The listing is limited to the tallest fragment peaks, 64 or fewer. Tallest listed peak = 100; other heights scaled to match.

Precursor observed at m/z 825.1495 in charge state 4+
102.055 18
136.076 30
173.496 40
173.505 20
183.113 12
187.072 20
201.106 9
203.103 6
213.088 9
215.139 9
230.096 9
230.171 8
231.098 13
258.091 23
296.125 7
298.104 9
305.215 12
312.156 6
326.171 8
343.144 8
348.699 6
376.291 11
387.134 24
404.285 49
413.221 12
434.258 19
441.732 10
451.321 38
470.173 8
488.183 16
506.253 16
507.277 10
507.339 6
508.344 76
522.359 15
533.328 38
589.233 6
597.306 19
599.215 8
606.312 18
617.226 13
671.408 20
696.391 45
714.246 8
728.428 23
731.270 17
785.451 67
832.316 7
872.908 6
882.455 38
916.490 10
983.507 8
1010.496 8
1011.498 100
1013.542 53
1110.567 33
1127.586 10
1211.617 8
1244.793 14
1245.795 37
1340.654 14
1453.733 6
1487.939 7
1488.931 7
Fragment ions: imm(E) at 102.055, imm(Y) at 136.076, internal EG at 187.072, internal TE-CO at 203.103, internal TE-H2O at 213.088, internal LT at 215.139, internal PC[+57.0215]-CO at 230.096, internal TE at 231.098, internal PC[+57.0215] at 258.091, intact tag at 305.215, internal NPM at 343.144, internal PC[+57.0215]E at 387.134, b1 at 434.258, y1 at 451.321, internal TPC[+57.0215]E at 488.183, y7^2+ at 507.277, y2 at 508.344, b2 at 533.328, internal PC[+57.0215]ETE at 617.226, y3 at 671.408, b3 at 696.391, y4 at 728.428, internal PC[+57.0215]ETEN at 731.270, y5 at 785.451, b5 at 882.455, y6 at 916.490, a6 at 983.507, b6 at 1011.498, y7 at 1013.542, b7 at 1110.567, y8 at 1127.586, b8 at 1211.617, b9 at 1340.654, b10 at 1453.733
Candidate: [+304.2071]-EVYEGEVTELTPC[+57.0215]ETENPMGGYGK[+304.2071]
ID confidence: almost certain, 99%
Lower-ranked matches: none
Formula: C130[13C]14H223N29[15N]4O50S2 | Error: -0.8 ppm | Matched intensity: 68% | Cleavages seen: 17 of 23 | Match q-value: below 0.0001 | Source protein: RuvB-like 1 (Ruvbl1, P60122) | Organism: Mus musculus | Observed mass: 3296.569 Da

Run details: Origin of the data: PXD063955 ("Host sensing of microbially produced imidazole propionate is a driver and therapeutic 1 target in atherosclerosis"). The sample analysed here came from Mus musculus. The proteins underwent trypsin digestion. The instrument was Orbitrap Fusion, and the fragmentation method was HCD.